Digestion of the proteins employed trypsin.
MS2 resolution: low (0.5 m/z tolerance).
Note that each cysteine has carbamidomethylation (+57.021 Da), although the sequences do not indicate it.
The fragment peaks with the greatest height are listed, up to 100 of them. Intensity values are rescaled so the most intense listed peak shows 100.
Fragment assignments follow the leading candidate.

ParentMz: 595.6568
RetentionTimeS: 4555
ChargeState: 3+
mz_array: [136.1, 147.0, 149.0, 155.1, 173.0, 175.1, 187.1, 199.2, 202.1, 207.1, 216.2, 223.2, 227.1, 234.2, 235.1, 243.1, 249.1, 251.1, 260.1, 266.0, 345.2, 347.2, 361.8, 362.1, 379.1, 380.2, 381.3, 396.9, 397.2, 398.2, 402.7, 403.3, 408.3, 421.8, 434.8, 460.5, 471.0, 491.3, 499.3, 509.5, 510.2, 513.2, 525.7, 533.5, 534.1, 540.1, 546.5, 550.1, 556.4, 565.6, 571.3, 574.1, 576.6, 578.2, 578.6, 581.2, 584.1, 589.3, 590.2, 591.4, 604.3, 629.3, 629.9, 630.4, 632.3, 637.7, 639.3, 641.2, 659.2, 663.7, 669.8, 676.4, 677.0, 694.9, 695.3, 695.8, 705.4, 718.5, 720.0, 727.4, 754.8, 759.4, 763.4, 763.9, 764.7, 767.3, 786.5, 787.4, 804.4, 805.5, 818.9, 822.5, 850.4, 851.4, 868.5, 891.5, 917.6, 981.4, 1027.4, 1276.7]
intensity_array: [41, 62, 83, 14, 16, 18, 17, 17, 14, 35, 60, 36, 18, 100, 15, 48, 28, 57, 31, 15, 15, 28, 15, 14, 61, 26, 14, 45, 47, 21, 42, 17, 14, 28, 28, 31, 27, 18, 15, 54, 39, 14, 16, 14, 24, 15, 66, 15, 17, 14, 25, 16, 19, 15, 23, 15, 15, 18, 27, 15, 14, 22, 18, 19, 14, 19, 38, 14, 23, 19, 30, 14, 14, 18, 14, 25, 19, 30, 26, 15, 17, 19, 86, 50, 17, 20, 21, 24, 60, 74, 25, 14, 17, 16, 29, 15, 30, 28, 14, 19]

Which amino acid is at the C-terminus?
K = lysine.

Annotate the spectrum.
y2 234.2
y13^2 763.4
y1 147.0
b3-H2O 379.1
y7 804.4
y13^3 509.5
b2-NH3 243.1
b3 397.2
y7^2 402.7
b5 639.3
b2 260.1
y4 460.5
y8 917.6
b7 868.5
b8 981.4
y3 347.2
b7^2 434.8
b12^2 720.0
b6 767.3
b8^2 491.3
y12^2 694.9
y5 589.3
b3^2 199.2
y10^2 574.1

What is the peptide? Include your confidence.
MQHLEQTLSKELISK, probability 99%

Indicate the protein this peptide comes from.
Alpha-1-antitrypsin 1-1 (Serpina1a, P07758), residues 278 to 292 (other genes whose proteins hold it: 2).

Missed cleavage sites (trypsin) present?
It contains 1, located after K10.